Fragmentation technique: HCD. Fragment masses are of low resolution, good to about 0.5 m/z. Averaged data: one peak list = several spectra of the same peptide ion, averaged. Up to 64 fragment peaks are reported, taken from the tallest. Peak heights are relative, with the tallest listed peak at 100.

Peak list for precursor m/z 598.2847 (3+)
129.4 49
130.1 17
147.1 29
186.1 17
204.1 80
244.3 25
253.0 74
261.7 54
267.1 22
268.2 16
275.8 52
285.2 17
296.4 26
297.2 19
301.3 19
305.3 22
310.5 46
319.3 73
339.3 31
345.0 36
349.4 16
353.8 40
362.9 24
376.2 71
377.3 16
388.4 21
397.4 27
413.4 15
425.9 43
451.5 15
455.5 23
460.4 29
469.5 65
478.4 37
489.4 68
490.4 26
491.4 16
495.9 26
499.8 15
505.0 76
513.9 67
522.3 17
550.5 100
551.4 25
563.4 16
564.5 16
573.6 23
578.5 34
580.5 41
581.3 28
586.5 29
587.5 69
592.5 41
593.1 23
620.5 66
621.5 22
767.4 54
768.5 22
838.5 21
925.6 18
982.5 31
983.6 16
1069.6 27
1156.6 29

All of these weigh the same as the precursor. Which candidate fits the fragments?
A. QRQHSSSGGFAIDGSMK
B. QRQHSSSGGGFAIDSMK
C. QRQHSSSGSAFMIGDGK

QRQHSSSGSAFMIGDGK, candidate C.

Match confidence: confident
Peaks accounted for:
130.1,y1-NH3
147.1,y1
186.1,y2-H2O
204.1,y2
267.1,b2-H2O
275.8,b4²⁺
285.2,b2
301.3,y3-H2O
319.3,y3
362.9,b6²⁺
376.2,y4
377.3,y4+i
413.4,b3
469.5,b9-H2O²⁺
478.4,b9²⁺
489.4,y5
490.4,y5+i
505.0,b10-H2O²⁺
513.9,b10²⁺
522.3,a4
550.5,b4
551.4,b4+i
578.5,b11-H2O²⁺ or y12²⁺
587.5,b11²⁺
592.5,p-H2O³⁺
620.5,y6
621.5,y6+i
767.4,y7
768.5,y7+i
838.5,y8
925.6,y9
982.5,y10
983.6,y10+i
1069.6,y11
1156.6,y12